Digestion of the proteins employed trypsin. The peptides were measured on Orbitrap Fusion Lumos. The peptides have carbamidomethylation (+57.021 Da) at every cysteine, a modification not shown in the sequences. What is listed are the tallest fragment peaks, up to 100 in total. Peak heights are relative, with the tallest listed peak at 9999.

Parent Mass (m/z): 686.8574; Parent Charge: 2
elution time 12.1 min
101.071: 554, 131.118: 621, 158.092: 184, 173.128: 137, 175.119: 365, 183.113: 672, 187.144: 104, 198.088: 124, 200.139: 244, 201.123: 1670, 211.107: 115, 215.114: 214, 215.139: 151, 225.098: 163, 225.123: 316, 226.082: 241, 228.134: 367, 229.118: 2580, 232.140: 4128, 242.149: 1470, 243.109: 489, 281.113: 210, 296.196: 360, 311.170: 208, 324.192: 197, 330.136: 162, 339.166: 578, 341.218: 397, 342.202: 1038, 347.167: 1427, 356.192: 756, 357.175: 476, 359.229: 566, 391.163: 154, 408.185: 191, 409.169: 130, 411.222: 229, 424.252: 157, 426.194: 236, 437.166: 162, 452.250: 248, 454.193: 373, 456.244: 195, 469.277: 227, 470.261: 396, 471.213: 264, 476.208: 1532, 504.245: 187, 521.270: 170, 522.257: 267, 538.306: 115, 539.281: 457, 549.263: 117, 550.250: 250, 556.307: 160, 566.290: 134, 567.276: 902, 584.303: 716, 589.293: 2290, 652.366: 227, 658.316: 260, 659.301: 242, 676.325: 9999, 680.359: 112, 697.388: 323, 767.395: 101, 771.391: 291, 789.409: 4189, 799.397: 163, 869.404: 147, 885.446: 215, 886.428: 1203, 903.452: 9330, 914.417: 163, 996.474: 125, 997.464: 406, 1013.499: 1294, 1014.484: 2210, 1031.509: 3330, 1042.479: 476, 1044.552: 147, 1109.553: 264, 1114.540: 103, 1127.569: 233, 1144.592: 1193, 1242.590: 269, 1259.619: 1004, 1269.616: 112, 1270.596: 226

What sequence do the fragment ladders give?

The precursor at m/z 686.8574 with charge 2+ has a neutral mass of 1371.700 Da.

From the C-terminus, the y series, with water plus one proton (19.018) as its origin:
y1 175.119: +156.101 = R
y2 232.140: +57.021 = G
y3 347.167: +115.027 = D
y4 476.208: +129.041 = E
y5 589.293: +113.085 = L/I
y6 676.325: +87.032 = S
y7 789.409: +113.084 = L/I
y8 903.452: +114.043 = N
y9 1031.509: +128.057 = Q
y10 1144.592: +113.083 = L/I
y11 1259.619: +115.027 = D
Step from the last y ion to MH+: 113.09 = L/I

b ladder, starting at 1.007 for a proton, read from the N-terminus:
b2 229.118: +228.111 = perhaps D + L/I, or E + V, or M + P (order unknown)
b3 342.202: +113.084 = L/I
b4 470.261: +128.059 = Q
b5 584.303: +114.042 = N
b6 697.388: +113.085 = L/I

Sequence matched: LDLQNLSLEDGR (theoretical mass 1371.699 Da). Telling L from I takes more than these masses.

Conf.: 99%
Assignments: [(175.119, "y_1"), (232.140, "y_2"), (347.167, "y_3"), (476.208, "y_4"), (589.293, "y_5"), (676.325, "y_6"), (789.409, "y_7"), (903.452, "y_8"), (1031.509, "y_9"), (1144.592, "y_10"), (1259.619, "y_11"), (229.118, "b_2"), (342.202, "b_3"), (470.261, "b_4"), (584.303, "b_5"), (697.388, "b_6"), (158.092, "y_1-17"), (215.114, "y_2-17"), (330.136, "y_3-17"), (658.316, "y_6-18"), (659.301, "y_6-17"), (771.391, "y_7-18"), (885.446, "y_8-18"), (886.428, "y_8-17"), (1013.499, "y_9-18"), (1014.484, "y_9-17"), (1127.569, "y_10-17"), (1242.590, "y_11-17"), (211.107, "b_2-18"), (324.192, "b_3-18"), (452.250, "b_4-18"), (566.290, "b_5-18"), (567.276, "b_5-17"), (680.359, "b_6-17"), (767.395, "b_7-17"), (201.123, "a_2"), (556.307, "a_5"), (200.139, "int. NL-28"), (228.134, "int. NL"), (242.149, "int. LQ"), (243.109, "int. QN"), (356.192, "int. LQN"), (357.175, "int. DLQ"), (469.277, "int. LQNL"), (101.071, "imm Q")]